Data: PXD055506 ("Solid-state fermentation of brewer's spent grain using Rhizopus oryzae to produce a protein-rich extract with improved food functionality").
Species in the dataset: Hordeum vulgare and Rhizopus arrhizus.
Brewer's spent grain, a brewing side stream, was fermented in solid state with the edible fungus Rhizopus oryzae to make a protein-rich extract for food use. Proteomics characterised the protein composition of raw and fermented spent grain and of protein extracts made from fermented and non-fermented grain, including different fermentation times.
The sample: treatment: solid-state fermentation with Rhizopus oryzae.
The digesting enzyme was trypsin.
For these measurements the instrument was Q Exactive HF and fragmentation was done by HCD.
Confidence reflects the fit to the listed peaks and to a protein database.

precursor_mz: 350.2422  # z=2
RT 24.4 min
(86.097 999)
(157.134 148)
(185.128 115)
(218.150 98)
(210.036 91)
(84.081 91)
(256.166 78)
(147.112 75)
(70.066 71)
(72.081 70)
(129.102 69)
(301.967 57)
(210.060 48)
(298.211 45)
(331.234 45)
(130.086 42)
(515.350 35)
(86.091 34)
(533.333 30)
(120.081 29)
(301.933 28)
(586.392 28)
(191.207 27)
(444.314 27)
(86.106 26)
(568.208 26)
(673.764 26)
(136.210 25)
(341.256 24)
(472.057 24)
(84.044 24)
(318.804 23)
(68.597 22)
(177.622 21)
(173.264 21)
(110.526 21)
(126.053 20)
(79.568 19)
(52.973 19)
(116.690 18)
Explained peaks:
147.112,y1 +K
218.150,y2 +A
331.234,y3 +L
444.314,y4 +L
515.350,y5 +A
586.392,y6 +A
185.128,b2 +LA
256.166,b3 +A
129.102,y1-H2O
130.086,y1-NH3
157.134,a2
298.211,internal ALL
84.081,immonium K-NH3
86.097,immonium L/I
Proposed peptide: LAALLAK
Conf.: speculative
Runners-up: IAAILAK, speculative; IAALIAK, speculative